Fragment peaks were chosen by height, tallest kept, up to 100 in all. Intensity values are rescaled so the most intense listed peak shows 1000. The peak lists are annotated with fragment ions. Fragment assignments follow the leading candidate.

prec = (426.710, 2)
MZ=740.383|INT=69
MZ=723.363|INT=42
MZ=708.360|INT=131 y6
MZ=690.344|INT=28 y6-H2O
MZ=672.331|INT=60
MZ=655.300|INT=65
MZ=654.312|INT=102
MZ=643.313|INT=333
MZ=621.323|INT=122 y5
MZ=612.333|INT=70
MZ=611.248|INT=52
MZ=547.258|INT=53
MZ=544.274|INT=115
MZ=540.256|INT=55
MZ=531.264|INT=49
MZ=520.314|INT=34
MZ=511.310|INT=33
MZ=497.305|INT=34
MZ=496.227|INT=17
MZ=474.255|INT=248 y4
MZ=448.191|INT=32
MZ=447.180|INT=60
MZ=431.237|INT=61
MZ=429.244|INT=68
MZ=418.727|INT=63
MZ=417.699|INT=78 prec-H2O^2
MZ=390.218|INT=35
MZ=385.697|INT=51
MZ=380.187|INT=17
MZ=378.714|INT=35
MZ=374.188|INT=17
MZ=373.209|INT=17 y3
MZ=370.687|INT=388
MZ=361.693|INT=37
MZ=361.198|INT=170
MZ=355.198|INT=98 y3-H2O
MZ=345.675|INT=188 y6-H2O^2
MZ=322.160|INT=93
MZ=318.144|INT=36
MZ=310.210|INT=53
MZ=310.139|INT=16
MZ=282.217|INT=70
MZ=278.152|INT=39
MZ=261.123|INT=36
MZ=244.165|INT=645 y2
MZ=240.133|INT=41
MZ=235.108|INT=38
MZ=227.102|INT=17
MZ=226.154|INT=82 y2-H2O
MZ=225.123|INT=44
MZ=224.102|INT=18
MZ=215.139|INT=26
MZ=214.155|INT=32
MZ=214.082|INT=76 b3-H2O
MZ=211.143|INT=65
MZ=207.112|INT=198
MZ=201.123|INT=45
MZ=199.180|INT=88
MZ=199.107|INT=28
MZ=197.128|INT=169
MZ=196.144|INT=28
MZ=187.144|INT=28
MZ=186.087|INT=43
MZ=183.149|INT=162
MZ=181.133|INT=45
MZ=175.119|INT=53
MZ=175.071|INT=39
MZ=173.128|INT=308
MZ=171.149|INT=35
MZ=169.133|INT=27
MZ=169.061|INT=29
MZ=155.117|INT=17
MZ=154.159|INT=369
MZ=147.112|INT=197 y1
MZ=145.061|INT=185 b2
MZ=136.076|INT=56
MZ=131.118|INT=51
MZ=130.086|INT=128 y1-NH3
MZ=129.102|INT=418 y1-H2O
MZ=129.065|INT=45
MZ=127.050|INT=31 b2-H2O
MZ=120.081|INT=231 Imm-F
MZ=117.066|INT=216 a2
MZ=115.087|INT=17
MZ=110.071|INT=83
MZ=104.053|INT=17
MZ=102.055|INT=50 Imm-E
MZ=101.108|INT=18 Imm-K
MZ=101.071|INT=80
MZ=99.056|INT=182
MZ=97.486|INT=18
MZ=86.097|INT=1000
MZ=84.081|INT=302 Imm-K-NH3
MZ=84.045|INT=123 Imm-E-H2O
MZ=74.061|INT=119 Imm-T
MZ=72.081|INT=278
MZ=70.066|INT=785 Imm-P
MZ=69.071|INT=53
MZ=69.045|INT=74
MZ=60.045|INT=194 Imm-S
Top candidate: GSSFTEPK
Reliability: very high, 99%
Competing matches: none in contention
Matched intensity: 42%
Cleavages seen: 6 of 7
From protein: UBA domain-containing protein RUP1 (RUP1, Q12242)
Position in protein: 198-205
Order not shown by the fragments: G1-S2

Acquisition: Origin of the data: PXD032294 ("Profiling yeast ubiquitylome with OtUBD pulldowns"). Species sampled: Saccharomyces cerevisiae. Sample conditions: material: whole cell lysate, affinity pulldown eluate; medium: YPD; time: mid-exponential phase. The proteins were cleaved with trypsin. Acquired on Q Exactive.